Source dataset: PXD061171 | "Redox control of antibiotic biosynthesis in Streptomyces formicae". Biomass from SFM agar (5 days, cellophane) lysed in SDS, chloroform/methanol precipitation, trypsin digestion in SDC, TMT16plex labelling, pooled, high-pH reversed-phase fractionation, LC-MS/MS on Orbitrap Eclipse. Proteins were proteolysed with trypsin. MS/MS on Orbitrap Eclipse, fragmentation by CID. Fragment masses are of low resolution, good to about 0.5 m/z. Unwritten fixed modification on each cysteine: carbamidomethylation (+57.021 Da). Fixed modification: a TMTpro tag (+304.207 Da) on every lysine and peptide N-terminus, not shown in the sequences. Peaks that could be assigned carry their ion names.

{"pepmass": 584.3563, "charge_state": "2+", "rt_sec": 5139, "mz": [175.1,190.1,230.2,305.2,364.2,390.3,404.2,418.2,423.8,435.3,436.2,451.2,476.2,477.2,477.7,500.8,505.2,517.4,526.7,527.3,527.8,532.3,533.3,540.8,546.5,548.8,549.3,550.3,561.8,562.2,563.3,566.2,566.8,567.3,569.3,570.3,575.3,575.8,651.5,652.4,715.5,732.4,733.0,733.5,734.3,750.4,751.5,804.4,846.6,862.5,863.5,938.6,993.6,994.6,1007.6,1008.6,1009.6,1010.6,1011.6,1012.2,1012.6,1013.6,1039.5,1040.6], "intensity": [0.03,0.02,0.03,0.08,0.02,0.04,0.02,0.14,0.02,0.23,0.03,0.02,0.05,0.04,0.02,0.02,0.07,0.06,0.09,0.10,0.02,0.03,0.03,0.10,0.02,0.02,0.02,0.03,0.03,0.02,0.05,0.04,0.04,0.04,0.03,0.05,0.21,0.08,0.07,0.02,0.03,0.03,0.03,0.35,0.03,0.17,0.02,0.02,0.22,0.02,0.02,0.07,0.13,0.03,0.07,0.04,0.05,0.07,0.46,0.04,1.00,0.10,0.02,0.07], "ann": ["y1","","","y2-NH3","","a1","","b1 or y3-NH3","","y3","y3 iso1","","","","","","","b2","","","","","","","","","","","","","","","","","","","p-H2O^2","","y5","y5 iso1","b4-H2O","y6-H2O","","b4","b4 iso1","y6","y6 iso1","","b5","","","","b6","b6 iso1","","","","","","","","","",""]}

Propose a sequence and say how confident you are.
* IVSEIFR	very likely, 95%

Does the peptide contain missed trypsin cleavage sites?
No site was missed.

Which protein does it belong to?
Purple acid phosphatase/fibronectin domain protein (KY5_7861, A0A291QME8), residues 188 to 194.

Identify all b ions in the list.
b2, b4, b5 and b6.